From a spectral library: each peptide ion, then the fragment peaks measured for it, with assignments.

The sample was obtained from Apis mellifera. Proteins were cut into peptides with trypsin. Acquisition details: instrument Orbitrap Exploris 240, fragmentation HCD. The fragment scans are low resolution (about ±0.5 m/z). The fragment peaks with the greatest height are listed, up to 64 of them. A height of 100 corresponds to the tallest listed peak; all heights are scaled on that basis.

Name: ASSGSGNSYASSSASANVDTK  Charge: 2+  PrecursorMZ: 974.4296
```
	(145.09, 15)
	(147.16, 22) [y1+]
	(186.17, 33)
	(204.23, 25)
	(214.16, 24)
	(228.18, 20) [b3-H2O+]
	(232.19, 16)
	(248.24, 99) [y2+]
	(249.20, 22)
	(259.20, 20)
	(285.19, 21) [b4-H2O+]
	(329.21, 15)
	(345.23, 21) [y3-H2O+]
	(346.27, 15)
	(363.24, 92) [y3+]
	(364.23, 29) [y3+ isotope]
	(368.09, 23)
	(372.18, 19) [b5-H2O+]
	(385.21, 22)
	(386.19, 21)
	(403.21, 24)
	(404.23, 17)
	(455.24, 31)
	(456.24, 22)
	(462.27, 40) [y4+]
	(463.28, 26)
	(473.21, 26)
	(490.27, 18) [y10++]
	(491.21, 17)
	(508.24, 16)
	(526.21, 21)
	(544.28, 25) [b7-NH3+]
	(559.35, 17) [y5-NH3+]
	(576.38, 62) [y5+]
	(577.36, 43)
	(618.31, 17)
	(630.31, 18) [b8-H2O+]
	(631.25, 16)
	(647.39, 40) [y6+]
	(648.36, 37)
	(704.30, 15)
	(734.46, 53) [y7+]
	(735.40, 38)
	(776.37, 19)
	(793.30, 21) [b9-H2O+]
	(805.45, 26) [y8+]
	(806.43, 23)
	(892.52, 41) [y9+]
	(893.56, 25) [y9+ isotope]
	(894.05, 18)
	(979.56, 39) [y10+]
	(980.55, 38)
	(1066.61, 79) [y11+]
	(1067.58, 100)
	(1068.56, 31)
	(1120.65, 17) [y12-NH3+]
	(1137.63, 71) [y12+]
	(1138.66, 92)
	(1139.69, 27)
	(1300.72, 25) [y13+]
	(1301.71, 47) [b15+]
	(1302.81, 15) [b15+ isotope]
	(1388.79, 40)
	(1389.83, 17)
```
Confidence in the match: 0.99

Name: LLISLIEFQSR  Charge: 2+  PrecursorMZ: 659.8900
```
	(120.17, 42) [F immonium]
	(129.16, 16)
	(130.16, 31)
	(136.12, 17)
	(147.26, 22)
	(159.13, 70)
	(169.19, 16)
	(171.15, 14)
	(173.16, 34)
	(175.17, 21) [y1+]
	(183.18, 21)
	(185.15, 27)
	(186.11, 14)
	(187.18, 32)
	(188.19, 13)
	(197.18, 14)
	(199.18, 100) [a2+]
	(200.17, 28)
	(201.13, 35)
	(214.21, 16)
	(215.13, 20)
	(225.24, 13)
	(226.21, 29)
	(227.22, 66) [b2+]
	(228.23, 20)
	(234.17, 23)
	(242.25, 19)
	(244.17, 21) [y2-H2O+]
	(245.17, 17)
	(260.23, 17)
	(261.20, 20)
	(262.15, 17)
	(280.16, 15)
	(283.20, 32)
	(284.24, 13)
	(289.20, 32)
	(296.28, 21)
	(298.15, 19)
	(306.22, 30)
	(314.28, 19)
	(343.21, 12)
	(354.28, 24)
	(355.28, 16)
	(373.25, 16) [y3-NH3+]
	(382.26, 31)
	(383.25, 13)
	(390.22, 14) [y3+]
	(409.33, 17) [b4-H2O+]
	(427.27, 17) [b4+]
	(444.33, 74)
	(445.23, 21)
	(537.25, 15) [y4+]
	(538.28, 17)
	(657.42, 16)
	(666.36, 27) [y5+]
	(667.26, 20)
	(779.47, 32) [y6+]
	(780.49, 37)
	(893.54, 18)
	(979.68, 21) [y8+]
	(980.65, 67)
	(981.62, 17)
	(1093.66, 37)
	(1094.72, 23)
```
Confidence in the match: 0.99

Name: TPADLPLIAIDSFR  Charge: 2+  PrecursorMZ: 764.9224
```
	(129.14, 4)
	(136.22, 6)
	(141.15, 7)
	(159.21, 4)
	(169.19, 10)
	(171.12, 29) [a2+]
	(175.16, 12) [y1+]
	(183.18, 11)
	(199.20, 21) [b2+]
	(200.20, 6)
	(201.18, 5)
	(211.22, 13)
	(212.24, 5)
	(227.21, 5)
	(228.16, 10)
	(252.14, 11) [b3-H2O+]
	(270.24, 12) [b3+]
	(283.12, 4)
	(284.16, 57)
	(285.15, 6)
	(286.28, 4)
	(295.19, 4)
	(305.16, 4) [y2-NH3+]
	(312.24, 6)
	(324.27, 8)
	(327.24, 4)
	(340.16, 4)
	(367.26, 7) [b4-H2O+]
	(369.21, 14)
	(385.23, 60) [b4+]
	(386.25, 11) [b4+ isotope]
	(395.24, 11)
	(397.31, 16)
	(409.25, 36) [y3+]
	(410.24, 8) [y3+ isotope]
	(426.21, 4)
	(453.25, 4)
	(470.31, 15) [a5+]
	(471.23, 4)
	(480.35, 13) [b5-H2O+]
	(481.36, 5) [b5-H2O+ isotope]
	(498.23, 10) [b5+]
	(507.23, 5) [y4-NH3+]
	(524.27, 6) [y4+]
	(637.40, 6) [y5+]
	(708.47, 19) [y6+ or b7+]
	(709.47, 8)
	(710.40, 4)
	(821.54, 15) [y7+ or b8+]
	(822.55, 8)
	(905.55, 4)
	(934.64, 9) [y8+]
	(935.56, 6) [y8+ isotope]
	(1014.59, 4) [y9-NH3+]
	(1031.66, 100) [y9+]
	(1032.67, 66) [y9+ isotope]
	(1033.62, 16)
	(1144.74, 9) [y10+]
	(1145.68, 8) [y10+ isotope]
	(1204.78, 5)
	(1259.76, 10) [y11+]
	(1260.70, 6) [y11+ isotope]
	(1330.85, 9) [y12+]
	(1331.91, 8) [y12+ isotope]
```
Confidence in the match: 0.99

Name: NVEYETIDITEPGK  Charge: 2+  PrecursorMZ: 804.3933
```
	(129.24, 6)
	(130.17, 5)
	(136.14, 12) [Y immonium]
	(141.16, 11)
	(147.23, 10) [y1+]
	(169.20, 13)
	(183.22, 5)
	(185.21, 9)
	(186.19, 100) [a2+]
	(187.18, 13)
	(197.18, 6) [b2-NH3+]
	(199.16, 4)
	(201.18, 5)
	(204.14, 14) [y2+]
	(211.17, 4)
	(213.16, 6)
	(214.17, 43) [b2+]
	(215.21, 6)
	(226.12, 5)
	(227.15, 5)
	(229.16, 9)
	(230.19, 13)
	(244.16, 5)
	(247.19, 10)
	(261.16, 5)
	(265.12, 6)
	(275.19, 7)
	(279.27, 6)
	(280.31, 7)
	(283.07, 6)
	(284.16, 9) [y3-NH3+]
	(293.19, 8)
	(298.19, 7)
	(301.25, 82) [y3+]
	(302.25, 9)
	(308.18, 4)
	(309.29, 5)
	(325.20, 5) [b3-H2O+]
	(326.19, 11) [b3-NH3+]
	(329.31, 5)
	(330.21, 14)
	(343.20, 27) [b3+]
	(344.19, 4)
	(376.23, 5)
	(394.21, 7)
	(412.27, 14) [y4-H2O+]
	(413.26, 12)
	(422.16, 4)
	(430.27, 5) [y4+]
	(441.27, 8)
	(459.27, 6)
	(487.24, 8) [y9++]
	(505.29, 7)
	(526.38, 9)
	(531.31, 11) [y5+]
	(587.47, 6)
	(618.30, 4) [b5-NH3+]
	(622.32, 6)
	(644.50, 6) [y6+]
	(759.43, 9) [y7+]
	(973.62, 8) [y9+]
	(1102.71, 5) [y10+]
	(1265.74, 4) [y11+]
	(1394.75, 5) [y12+]
```
Confidence in the match: 0.99

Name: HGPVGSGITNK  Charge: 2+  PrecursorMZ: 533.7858
```
	(110.14, 73)
	(129.18, 37) [y1-H2O+]
	(130.17, 10)
	(136.22, 12)
	(147.15, 17) [y1+]
	(155.19, 6)
	(159.07, 8)
	(167.18, 11) [a2+]
	(169.19, 8)
	(175.21, 13)
	(185.28, 100)
	(186.18, 16)
	(187.17, 9)
	(195.13, 39) [b2+]
	(196.17, 6)
	(201.17, 6)
	(213.25, 33)
	(215.20, 11)
	(223.15, 20)
	(226.16, 15)
	(227.11, 6)
	(243.19, 12) [y2-H2O+]
	(244.20, 11)
	(253.25, 6)
	(261.22, 27) [y2+]
	(262.23, 6)
	(288.28, 17)
	(340.19, 8)
	(344.23, 7) [y3-H2O+]
	(345.30, 7)
	(362.25, 10) [y3+]
	(363.26, 6)
	(391.24, 8) [b4+]
	(408.26, 15)
	(418.18, 6)
	(427.24, 9)
	(437.25, 6)
	(511.29, 6)
	(514.36, 35)
	(515.40, 12)
	(525.34, 6)
	(546.34, 8)
	(592.39, 10) [b7+]
	(610.32, 12)
	(661.35, 11)
	(676.44, 10) [y7+]
	(677.45, 11) [a8+]
	(705.44, 11) [b8+]
	(716.40, 13)
	(717.42, 6)
	(725.44, 14)
	(772.26, 7)
	(788.43, 6) [b9-H2O+]
	(790.41, 23)
	(791.43, 9)
	(836.39, 9)
	(854.37, 31)
	(855.42, 14)
	(872.62, 14) [y9+]
	(873.57, 8) [y9+ isotope]
	(903.49, 7) [b10-NH3+]
	(929.64, 15) [y10+]
	(930.59, 9) [y10+ isotope]
	(967.53, 8)
```
Confidence in the match: 0.99